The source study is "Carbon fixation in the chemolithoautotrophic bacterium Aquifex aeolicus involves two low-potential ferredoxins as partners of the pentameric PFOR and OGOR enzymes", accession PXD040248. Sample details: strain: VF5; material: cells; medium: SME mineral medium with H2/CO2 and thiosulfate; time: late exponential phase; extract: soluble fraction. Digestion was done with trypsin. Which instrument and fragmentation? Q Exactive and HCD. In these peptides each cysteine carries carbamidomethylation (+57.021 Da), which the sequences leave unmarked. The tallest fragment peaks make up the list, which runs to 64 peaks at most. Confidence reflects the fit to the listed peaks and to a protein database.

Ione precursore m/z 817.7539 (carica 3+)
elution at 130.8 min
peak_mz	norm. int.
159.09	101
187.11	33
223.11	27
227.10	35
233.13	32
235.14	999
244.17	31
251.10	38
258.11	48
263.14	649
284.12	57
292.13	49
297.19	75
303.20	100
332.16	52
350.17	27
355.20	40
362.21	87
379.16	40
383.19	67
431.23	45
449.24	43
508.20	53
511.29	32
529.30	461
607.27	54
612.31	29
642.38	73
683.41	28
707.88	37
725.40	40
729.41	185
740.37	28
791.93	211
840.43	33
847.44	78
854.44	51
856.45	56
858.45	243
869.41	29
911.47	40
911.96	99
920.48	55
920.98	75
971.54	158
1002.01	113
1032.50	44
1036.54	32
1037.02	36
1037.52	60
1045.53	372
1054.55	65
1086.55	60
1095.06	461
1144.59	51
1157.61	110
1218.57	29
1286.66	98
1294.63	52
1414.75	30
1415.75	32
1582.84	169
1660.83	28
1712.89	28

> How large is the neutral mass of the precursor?
It comes to 2450.240 Da, via (m/z − 1.00728) × 3.

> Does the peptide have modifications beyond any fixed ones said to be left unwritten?
No reportable modification.

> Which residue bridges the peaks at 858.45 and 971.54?
Spacing 113.09 -> leucine or isoleucine (L/I), residue mass 113.08.

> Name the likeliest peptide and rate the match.
1. YVVSYQEPAKEWLESLPEGVK (confident)

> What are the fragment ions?
303.20 -> y3, 529.30 -> y5, 642.38 -> y6, 729.41 -> y7, 858.45 -> y8, 971.54 -> y9, 1157.61 -> y10, 1286.66 -> y11, 1414.75 -> y12, 707.88 -> y12++, 1582.84 -> y14, 791.93 -> y14++, 856.45 -> y15++, 920.48 -> y16++, 1002.01 -> y17++, 1045.53 -> y18++, 1095.06 -> y19++, 1144.59 -> y20++, 263.14 -> b2, 362.21 -> b3, 449.24 -> b4, 740.37 -> b6, 1294.63 -> b11, 847.44 -> y15-H2O++, 911.47 -> y16-H2O++, 911.96 -> y16-NH3++, 1037.02 -> y18-NH3++, 1086.55 -> y19-NH3++, 431.23 -> b4-H2O, 235.14 -> a2, 187.11 -> internal VS, 223.11 -> internal SY-CO, 227.10 -> internal EP, 251.10 -> internal SY, 258.11 -> internal QE, 284.12 -> internal PEG, 292.13 -> internal YQ, 297.19 -> internal PAK, 332.16 -> internal VSY-H2O, 350.17 -> internal VSY, 379.16 -> internal SYQ, 383.19 -> internal PEGV, 508.20 -> internal SYQE, 612.31 -> internal PAKEW, 725.40 -> internal PAKEWL, 159.09 -> immonium W, 920.98 -> y16++ isotope, 1037.52 -> y18-NH3++ isotope, 1415.75 -> y12 isotope

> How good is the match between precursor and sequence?
Calculated m/z 817.7529 implies an error of +1.2 ppm.

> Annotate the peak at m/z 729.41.
What appears at m/z 729.41 is y7, namely the last 7 residues (SLPEGVK), charge 1+.

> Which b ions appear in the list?
b2, b3, b4, b6 and b11.

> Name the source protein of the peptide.
1-deoxy-D-xylulose 5-phosphate reductoisomerase (dxr, O66722), residues 52 to 72.